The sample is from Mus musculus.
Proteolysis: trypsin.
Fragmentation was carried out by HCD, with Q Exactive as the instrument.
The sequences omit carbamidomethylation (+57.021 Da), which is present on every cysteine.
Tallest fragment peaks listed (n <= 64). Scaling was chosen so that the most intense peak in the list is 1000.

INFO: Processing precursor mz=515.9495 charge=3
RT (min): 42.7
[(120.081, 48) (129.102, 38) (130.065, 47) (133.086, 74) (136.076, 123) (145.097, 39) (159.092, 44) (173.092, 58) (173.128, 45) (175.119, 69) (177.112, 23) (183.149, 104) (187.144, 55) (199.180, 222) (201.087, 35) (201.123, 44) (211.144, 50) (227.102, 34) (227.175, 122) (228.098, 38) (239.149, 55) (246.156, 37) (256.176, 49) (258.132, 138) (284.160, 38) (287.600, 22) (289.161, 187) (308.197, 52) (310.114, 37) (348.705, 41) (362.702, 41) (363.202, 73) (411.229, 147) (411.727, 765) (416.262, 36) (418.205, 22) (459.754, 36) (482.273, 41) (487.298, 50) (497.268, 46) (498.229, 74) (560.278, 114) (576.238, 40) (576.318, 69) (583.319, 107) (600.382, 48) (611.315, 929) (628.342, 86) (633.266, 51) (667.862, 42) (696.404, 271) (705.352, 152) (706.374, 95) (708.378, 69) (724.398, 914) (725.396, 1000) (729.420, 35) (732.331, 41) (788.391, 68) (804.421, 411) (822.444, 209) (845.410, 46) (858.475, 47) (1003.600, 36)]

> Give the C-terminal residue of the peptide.
R (arginine).

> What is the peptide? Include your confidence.
1) VRPEEIPPIPENR	firm

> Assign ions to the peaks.
175.119,y1
289.161,y2
418.205,y3
258.132,y4^2
628.342,y5
725.396,y6
363.202,y6^2
822.444,y7
411.727,y7^2
256.176,b2
482.273,b4
611.315,b5
724.398,b6
362.702,b6^2
411.229,b7^2
459.754,b8^2
498.229,y4-NH3
239.149,b2-NH3
120.081,b2-NH3^2
804.421,b7-NH3
583.319,a5
696.404,a6
183.149,int(IP-CO)
211.144,int(IP)
227.102,int(PE)
308.197,int(IPP)

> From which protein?
Peptidyl-prolyl cis-trans isomerase G (Ppig, A2AR02), residues 270 to 282.